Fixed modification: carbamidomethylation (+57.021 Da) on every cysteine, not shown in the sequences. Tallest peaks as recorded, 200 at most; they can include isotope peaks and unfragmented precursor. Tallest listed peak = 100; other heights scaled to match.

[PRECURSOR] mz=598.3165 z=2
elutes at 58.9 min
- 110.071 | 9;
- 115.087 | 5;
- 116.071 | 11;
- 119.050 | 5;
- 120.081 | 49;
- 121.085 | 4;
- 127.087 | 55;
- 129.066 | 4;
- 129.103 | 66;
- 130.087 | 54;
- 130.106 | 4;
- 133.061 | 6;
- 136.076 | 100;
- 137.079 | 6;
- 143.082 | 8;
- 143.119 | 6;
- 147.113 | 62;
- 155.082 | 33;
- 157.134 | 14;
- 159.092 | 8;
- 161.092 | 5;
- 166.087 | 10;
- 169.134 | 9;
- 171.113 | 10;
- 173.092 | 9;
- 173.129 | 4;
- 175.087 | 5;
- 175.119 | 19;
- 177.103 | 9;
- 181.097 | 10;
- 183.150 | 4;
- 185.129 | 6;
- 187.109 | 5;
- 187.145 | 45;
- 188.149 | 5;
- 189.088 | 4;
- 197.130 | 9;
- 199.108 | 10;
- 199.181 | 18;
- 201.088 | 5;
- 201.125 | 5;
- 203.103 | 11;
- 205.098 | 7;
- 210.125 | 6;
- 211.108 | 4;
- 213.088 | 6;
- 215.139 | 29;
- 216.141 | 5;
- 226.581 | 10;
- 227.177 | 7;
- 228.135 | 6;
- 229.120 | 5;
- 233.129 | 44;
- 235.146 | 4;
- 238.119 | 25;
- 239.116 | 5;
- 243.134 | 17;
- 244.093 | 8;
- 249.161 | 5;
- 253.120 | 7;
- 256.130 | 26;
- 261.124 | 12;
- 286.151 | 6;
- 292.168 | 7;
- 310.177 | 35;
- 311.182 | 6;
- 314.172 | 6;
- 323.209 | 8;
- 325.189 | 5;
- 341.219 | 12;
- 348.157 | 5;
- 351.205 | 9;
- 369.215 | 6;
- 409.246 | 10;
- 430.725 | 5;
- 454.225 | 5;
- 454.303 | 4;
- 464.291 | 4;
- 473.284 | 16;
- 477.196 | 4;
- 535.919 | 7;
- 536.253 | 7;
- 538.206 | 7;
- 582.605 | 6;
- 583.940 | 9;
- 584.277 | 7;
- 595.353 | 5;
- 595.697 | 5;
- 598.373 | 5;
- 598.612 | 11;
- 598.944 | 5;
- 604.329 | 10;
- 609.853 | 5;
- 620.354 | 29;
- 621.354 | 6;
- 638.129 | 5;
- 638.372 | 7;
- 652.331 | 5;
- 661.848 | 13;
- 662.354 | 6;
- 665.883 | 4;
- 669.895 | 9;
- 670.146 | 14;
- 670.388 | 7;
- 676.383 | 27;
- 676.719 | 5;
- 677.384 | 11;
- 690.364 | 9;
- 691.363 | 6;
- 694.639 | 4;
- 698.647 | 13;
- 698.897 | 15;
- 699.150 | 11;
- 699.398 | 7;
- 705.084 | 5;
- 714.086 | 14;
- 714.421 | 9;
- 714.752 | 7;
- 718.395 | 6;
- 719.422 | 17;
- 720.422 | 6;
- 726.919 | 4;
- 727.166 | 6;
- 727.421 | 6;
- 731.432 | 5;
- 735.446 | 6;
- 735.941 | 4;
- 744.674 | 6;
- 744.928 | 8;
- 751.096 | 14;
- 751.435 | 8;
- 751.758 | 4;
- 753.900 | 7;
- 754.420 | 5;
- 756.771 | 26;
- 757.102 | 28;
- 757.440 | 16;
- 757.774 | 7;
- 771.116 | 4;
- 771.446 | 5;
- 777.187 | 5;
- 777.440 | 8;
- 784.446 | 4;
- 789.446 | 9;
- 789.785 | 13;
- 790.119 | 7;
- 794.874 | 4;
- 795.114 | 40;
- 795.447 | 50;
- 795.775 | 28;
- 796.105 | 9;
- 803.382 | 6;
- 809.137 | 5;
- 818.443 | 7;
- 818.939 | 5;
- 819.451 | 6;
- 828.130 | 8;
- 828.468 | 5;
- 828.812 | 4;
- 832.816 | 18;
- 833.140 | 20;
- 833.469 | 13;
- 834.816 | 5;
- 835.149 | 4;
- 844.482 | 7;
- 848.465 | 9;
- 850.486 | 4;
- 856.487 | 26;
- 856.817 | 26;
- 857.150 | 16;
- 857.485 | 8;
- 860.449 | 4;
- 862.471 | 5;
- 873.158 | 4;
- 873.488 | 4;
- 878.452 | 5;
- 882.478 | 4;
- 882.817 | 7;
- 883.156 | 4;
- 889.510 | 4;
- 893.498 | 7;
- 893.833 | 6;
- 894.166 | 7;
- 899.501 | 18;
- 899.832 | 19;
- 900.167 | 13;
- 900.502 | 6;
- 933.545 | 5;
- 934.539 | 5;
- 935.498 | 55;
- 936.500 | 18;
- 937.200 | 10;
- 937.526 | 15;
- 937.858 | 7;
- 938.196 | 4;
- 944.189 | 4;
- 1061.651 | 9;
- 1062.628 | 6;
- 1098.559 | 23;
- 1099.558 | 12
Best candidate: PYSEVFGIQR
Confidence: 45%
Alternatives: PYSEVFGLQR (prob. 45%)
The sequence fits with Ile and with Leu.
Observed mass: 1194.618 Da
Fragment annotation, taking the likeliest candidate:
imm F	120.08
imm F+i	121.09
imm Y	136.08
imm Y+i	137.08
y1	175.12
a2	233.13
b2	261.12
y2-17	286.15
b3	348.16
y4	473.28
b4	477.20
y5	620.35
y5+i	621.35
y6	719.42
y6+i	720.42
y7	848.47
y8	935.50
y8+i	936.50
y9	1098.56
y9+i	1099.56

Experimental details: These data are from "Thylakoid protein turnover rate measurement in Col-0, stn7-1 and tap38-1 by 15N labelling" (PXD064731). The sample is from Arabidopsis thaliana. Experimental condition: strain: Col-0; genotype: wild type; treatment: 15N metabolic labelling. Proteins were cut into peptides with trypsin. Fragmentation was carried out by HCD, with Orbitrap Exploris 240 as the instrument.